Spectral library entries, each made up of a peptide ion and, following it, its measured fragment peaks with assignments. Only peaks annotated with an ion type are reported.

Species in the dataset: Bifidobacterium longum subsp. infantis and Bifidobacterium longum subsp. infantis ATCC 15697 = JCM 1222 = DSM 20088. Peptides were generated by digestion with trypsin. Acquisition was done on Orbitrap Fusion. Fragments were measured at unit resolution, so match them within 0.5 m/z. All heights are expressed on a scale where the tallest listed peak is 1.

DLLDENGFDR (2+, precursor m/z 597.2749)
201.16 / 0.259 a2
229.14 / 0.281 b2
290.17 / 0.069 y2
342.23 / 0.190 b3
437.24 / 0.055 y3
457.27 / 0.135 b4
458.29 / 0.031 b4 M+1
483.26 / 0.455 y8 2+
494.31 / 0.197 y4
495.27 / 0.029 y4 M+1
539.81 / 0.027 y9 2+
568.34 / 0.032 b5-H2O
586.28 / 0.121 b5
587.31 / 0.035 b5 M+1
588.30 / 0.119 precursor-H2O 2+
608.33 / 0.239 y5
609.31 / 0.080 y5 M+1
683.31 / 0.022 b6-NH3
700.32 / 0.070 b6
701.33 / 0.027 b6 M+1
720.32 / 0.019 y6-NH3
737.37 / 0.263 y6
738.33 / 0.105 y6 M+1
740.34 / 0.023 b7-NH3
757.34 / 0.033 b7
834.34 / 0.026 y7-H2O
835.36 / 0.039 y7-NH3
852.40 / 1.000 y7
853.39 / 0.423 y7 M+1
887.43 / 0.027 b8-NH3
904.44 / 0.040 b8
948.49 / 0.039 y8-NH3
965.53 / 0.698 y8
966.52 / 0.456 y8 M+1
1019.45 / 0.046 b9
Conf.: 99%

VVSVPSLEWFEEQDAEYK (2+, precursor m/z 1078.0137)
367.32 / 0.092 b4-H2O
385.30 / 0.022 b4
439.38 / 0.028 y3
510.42 / 0.043 y4
625.43 / 0.066 y5
664.59 / 0.027 b7-H2O
753.48 / 0.059 y6
793.61 / 0.049 b8-H2O
877.03 / 0.042 y14-H2O 2+
882.54 / 0.122 y7
883.53 / 0.046 y7 M+1
886.07 / 0.761 y14 2+
935.53 / 0.128 y15 2+
979.07 / 0.088 y16 2+
1011.60 / 0.190 y8
1012.56 / 0.078 y8 M+1
1126.63 / 0.025 b10-H2O
1158.64 / 0.265 y9
1159.61 / 0.149 y9 M+1
1255.78 / 0.030 b11-H2O
1344.71 / 0.378 y10
1345.70 / 0.235 y10 M+1
1455.70 / 0.022 y11-H2O
1473.74 / 0.278 y11
1474.72 / 0.200 y11 M+1
1586.83 / 0.041 y12
1587.78 / 0.034 y12 M+1
1645.85 / 0.025 b14
1646.87 / 0.026 b14 M+1
1673.87 / 0.041 y13
1674.85 / 0.037 y13 M+1
1752.88 / 0.034 y14-H2O
1770.93 / 1.000 y14
1771.82 / 0.879 y14 M+1
1828.90 / 0.026 b16-NH3
1845.89 / 0.028 b16
1846.94 / 0.038 b16 M+1
Conf.: 99%

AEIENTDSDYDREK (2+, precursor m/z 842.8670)
432.29 / 0.250 y3
443.23 / 0.087 b4
547.30 / 0.072 y4
557.28 / 0.054 b5
612.79 / 0.055 y10-H2O 2+
621.78 / 0.203 y10 2+
641.35 / 0.067 b6-NH3
658.35 / 0.088 b6
686.31 / 0.179 y11 2+
710.43 / 0.675 y5
711.38 / 0.125 y5 M+1
733.91 / 0.125 y12-H2O 2+
742.87 / 0.875 y12 2+
755.33 / 0.091 b7-H2O
756.31 / 0.111 b7-NH3
773.34 / 0.255 b7
774.38 / 0.055 b7 M+1
825.39 / 0.193 y6
833.90 / 0.136 precursor-H2O 2+
894.45 / 0.092 y7-H2O
912.47 / 1.000 y7
913.42 / 0.374 y7 M+1
957.47 / 0.050 b9-H2O
958.40 / 0.058 b9-NH3
975.43 / 0.211 b9
1009.48 / 0.060 y8-H2O
1027.53 / 0.337 y8
1028.47 / 0.124 y8 M+1
1128.59 / 0.365 y9
1129.65 / 0.107 y9 M+1
1224.51 / 0.088 y10-H2O
1225.60 / 0.169 y10-NH3
1226.56 / 0.060 y10-NH3 M+1
1242.58 / 0.324 y10
1243.59 / 0.180 y10 M+1
1253.54 / 0.115 b11
1353.61 / 0.070 y11-H2O
1354.66 / 0.089 y11-NH3
1371.69 / 0.143 y11
1372.67 / 0.052 y11 M+1
1409.66 / 0.117 b12
1538.73 / 0.137 b13
1539.63 / 0.069 b13 M+1
Conf.: 99%